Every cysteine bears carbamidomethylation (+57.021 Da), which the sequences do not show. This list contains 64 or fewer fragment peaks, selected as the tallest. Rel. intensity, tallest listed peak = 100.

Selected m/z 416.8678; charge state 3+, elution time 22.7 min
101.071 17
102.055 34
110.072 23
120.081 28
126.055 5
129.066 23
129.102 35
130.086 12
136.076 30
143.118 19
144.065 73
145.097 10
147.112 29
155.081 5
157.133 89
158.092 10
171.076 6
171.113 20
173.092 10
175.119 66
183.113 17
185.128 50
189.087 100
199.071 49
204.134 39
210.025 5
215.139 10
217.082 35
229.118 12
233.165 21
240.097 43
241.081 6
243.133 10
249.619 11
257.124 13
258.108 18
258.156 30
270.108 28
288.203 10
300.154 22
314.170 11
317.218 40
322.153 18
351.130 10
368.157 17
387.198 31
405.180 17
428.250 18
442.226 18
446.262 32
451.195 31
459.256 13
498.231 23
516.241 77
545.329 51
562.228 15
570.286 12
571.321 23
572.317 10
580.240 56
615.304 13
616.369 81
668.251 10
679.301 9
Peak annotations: 175.12: y1 +R | 322.15: y2 +M[Oxidation] | 451.20: y3 +E | 580.24: y4 +E | 679.30: y5 +V | 185.13: b2 +AL | 314.17: b3 +E | 442.23: b4 +Q | 570.29: b5 +Q | 158.09: y1-NH3 | 258.16: y2-CH4SO | 387.20: y3-CH4SO | 516.24: y4-CH4SO | 562.23: y4-H2O | 615.30: y5-CH4SO | 157.13: a2 | 101.07: Imm-Q | 102.06: Imm-E
Plausible peptides:
- ALEQQVEEM[Oxidation]R - almost certain
Calculated mass: 1247.5816 Da
Precursor error: -0.0 ppm
Share of listed intensity explained: 34%
Protein's organism: Mus musculus
Precursor neutral mass: 1247.582 Da
Apparently also in the isolation window: DTAVELGK, charge 2, m/z 416.72; its peaks: 147.11: y1 | 204.13: y2 | 217.08: b2 | 317.22: y3 | 446.26: y4 | 545.33: y5 | 616.37: y6

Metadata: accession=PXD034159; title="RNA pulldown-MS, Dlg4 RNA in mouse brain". The sample comes from Mus musculus. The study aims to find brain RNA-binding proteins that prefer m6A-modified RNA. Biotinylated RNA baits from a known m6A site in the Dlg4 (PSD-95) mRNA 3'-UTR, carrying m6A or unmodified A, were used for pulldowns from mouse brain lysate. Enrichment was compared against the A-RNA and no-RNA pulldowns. The sample: material: brain lysate; extract: RNA pulldown eluate (biotin elution). Digestion protease: trypsin. Acquisition instrument: Q Exactive HF.